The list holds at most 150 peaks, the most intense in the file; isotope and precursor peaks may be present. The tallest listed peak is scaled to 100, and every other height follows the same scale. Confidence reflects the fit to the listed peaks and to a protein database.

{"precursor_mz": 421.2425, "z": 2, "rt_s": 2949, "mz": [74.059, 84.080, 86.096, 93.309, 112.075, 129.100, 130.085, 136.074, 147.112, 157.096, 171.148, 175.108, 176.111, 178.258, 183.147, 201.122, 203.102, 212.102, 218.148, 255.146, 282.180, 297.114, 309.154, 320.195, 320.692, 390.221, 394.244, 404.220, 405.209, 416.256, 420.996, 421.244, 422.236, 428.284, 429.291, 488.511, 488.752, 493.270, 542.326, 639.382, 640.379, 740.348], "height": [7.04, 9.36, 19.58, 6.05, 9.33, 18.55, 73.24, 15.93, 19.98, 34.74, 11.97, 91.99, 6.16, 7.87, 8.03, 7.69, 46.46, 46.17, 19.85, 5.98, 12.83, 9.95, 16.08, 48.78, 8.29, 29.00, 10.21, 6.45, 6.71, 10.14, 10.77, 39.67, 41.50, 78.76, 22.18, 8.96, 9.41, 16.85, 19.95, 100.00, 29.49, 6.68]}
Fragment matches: 74.059 (a1); 84.080 (imm K-17); 86.096 (imm L/I); 129.100 (y1-18); 130.085 (y1-17); 147.112 (y1); 175.108 (a2); 176.111 (a2 iso1); 201.122 (y2-17); 203.102 (b2); 212.102 (internal-PN); 218.148 (y2); 282.180 (internal-PIA); 309.154 (internal-PNP); 320.195 (y6(2+)); 422.236 (internal-PNPI); 428.284 (y4); 429.291 (y4 iso1); 542.326 (y5); 639.382 (y6); 640.379 (y6 iso1)
Peptide: TTPNPIAK
ID confidence: 0.99
Molecular formula: C37H64N10O12 | Monoisotopic mass: 840.4705 Da | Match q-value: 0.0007 | Residues the ladder does not order: P5-I6

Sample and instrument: Proteins were digested with trypsin. The fragments were produced by HCD.